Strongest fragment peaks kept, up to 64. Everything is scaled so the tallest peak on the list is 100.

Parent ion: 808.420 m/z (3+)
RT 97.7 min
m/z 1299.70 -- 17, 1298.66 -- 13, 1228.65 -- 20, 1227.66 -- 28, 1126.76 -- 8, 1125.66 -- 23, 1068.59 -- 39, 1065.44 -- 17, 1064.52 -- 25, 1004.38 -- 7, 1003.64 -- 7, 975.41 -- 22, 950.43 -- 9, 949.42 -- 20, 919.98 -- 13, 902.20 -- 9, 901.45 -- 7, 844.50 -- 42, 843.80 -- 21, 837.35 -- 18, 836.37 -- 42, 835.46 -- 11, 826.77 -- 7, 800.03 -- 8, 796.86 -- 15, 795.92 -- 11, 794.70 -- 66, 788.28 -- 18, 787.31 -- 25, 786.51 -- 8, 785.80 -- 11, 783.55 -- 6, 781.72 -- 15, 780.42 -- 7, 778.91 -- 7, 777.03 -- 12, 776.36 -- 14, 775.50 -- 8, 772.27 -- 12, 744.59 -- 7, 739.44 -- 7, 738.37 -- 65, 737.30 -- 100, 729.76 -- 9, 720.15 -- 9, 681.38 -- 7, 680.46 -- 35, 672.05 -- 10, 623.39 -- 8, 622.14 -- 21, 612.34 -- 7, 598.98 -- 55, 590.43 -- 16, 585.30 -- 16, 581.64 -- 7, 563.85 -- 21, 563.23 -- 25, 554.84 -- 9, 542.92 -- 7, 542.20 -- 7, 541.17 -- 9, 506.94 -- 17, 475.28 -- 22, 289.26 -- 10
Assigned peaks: 289.26: y2 +NR, 475.28: y4 +GE, 622.14: y5 +M[+15.9949], 737.30: y6 +D, 836.37: y7 +V, 949.42: y8 +L, 1064.52: y9 +D, 1227.66: y10 +Y, 1298.66: y11 +A, 919.98: y16++, 585.30: b3 +INK[+229.1629], 783.55: b5 +PT, 506.94: b7++ +TQ, 1125.66: b8 +I, 598.98: b9++ +A, 680.46: b10++ +Y, 794.70: b12++ +DL, 901.45: b14++ +VD, 975.41: b15++ +M[+15.9949], 1003.64: b16++ +G, 835.46: b13-NH3++ or b13-H2O++, 837.35: y7 M+1, 950.43: y8 M+1, 1065.44: y9 M+1, 1126.76: b8 M+1, 1228.65: y10 M+1
Interpretation: INK[+229.1629]PTTQIAYDLVDM[+15.9949]GENR
Assignment confidence: 0.99
Other possibilities: none
Elemental formula: C101[13C]4H172N27[15N]O35S | Calculated mass: 2422.2365 Da | Intensity explained: 54% | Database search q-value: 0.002 | Organism: Paratrimastix pyriformis | Residues the ladder does not order: I1-K3, P4-T5, T6-Q7, N18-R19

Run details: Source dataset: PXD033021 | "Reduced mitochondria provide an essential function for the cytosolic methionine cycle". The sample material stems from Paratrimastix pyriformis. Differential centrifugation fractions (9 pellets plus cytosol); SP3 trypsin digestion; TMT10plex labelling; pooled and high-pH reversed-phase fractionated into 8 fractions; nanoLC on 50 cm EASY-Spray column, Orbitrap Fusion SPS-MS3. Conditions of this sample: material: cells; tmt channels: differential centrifugation subcellular fractions (LOPIT). Digestion was done with trypsin. For these measurements the instrument was Orbitrap Fusion and fragmentation was done by CID. Fragment m/z values are accurate only to about 0.5.